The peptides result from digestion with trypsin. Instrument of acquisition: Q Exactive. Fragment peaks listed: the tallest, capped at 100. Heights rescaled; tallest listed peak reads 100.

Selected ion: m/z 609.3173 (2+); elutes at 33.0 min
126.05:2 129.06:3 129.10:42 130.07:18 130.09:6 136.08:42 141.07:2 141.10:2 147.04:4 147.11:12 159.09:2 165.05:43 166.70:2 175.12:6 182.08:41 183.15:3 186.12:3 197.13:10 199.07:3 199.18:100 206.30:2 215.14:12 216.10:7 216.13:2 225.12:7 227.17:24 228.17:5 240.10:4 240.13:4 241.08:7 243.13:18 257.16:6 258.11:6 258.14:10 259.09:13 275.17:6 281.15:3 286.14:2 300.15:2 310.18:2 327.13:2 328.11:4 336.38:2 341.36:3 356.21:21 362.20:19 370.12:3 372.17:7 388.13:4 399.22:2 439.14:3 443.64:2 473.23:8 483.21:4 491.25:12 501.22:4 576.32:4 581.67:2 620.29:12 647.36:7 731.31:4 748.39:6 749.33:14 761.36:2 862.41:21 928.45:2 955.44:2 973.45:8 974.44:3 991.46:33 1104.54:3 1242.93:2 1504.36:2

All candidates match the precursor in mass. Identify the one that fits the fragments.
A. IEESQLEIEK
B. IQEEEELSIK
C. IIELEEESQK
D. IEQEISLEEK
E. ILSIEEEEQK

Option C, IIELEEESQK. Per candidate, the matched b and y ions number 4 for A, 2 for B, 11 for C, 3 for D and 5 for E.

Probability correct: 0.99
Ion assignments: y1 +K at 147.11; y2 +Q at 275.17; y3 +S at 362.20; y4 +E at 491.25; y5 +E at 620.29; y6 +E at 749.33; y7 +L at 862.41; y8 +E at 991.46; y9 +I at 1104.54; b2 +II at 227.17; b3 +E at 356.21; y1-H2O at 129.10; y1-NH3 at 130.09; y2-H2O at 257.16; y2-NH3 at 258.14; y4-H2O at 473.23; y6-H2O at 731.31; y8-H2O at 973.45; y8-NH3 at 974.44; a2 at 199.18; int IE-CO at 215.14; int SQ at 216.10; int IE-H2O at 225.12; int EE-H2O at 241.08; int IE at 243.13; int EE at 259.09; int EEE-H2O at 370.12; int ELE at 372.17; int EEE at 388.13